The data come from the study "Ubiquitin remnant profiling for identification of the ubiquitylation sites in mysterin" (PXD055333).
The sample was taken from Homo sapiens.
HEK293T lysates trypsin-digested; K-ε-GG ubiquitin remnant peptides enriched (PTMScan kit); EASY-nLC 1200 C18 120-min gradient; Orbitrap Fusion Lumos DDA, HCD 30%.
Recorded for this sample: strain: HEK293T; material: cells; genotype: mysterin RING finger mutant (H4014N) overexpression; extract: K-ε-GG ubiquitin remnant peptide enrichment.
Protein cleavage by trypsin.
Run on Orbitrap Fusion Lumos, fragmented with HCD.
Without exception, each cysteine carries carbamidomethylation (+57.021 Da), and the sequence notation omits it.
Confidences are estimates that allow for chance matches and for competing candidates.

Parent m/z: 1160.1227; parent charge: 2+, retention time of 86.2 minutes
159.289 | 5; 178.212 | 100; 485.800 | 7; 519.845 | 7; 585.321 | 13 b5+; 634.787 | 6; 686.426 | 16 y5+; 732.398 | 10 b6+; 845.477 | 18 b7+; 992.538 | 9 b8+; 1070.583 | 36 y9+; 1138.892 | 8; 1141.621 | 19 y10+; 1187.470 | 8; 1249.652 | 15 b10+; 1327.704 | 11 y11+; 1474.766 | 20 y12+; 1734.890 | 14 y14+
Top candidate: KEDLVFIFWAPESAPLK[+114.0429]SK, 85%
Elemental formula: C110H167N25O30 | Calculated monoisotopic mass: 2318.2311 Da | Mass error: -0.1 ppm | Explained intensity: 56%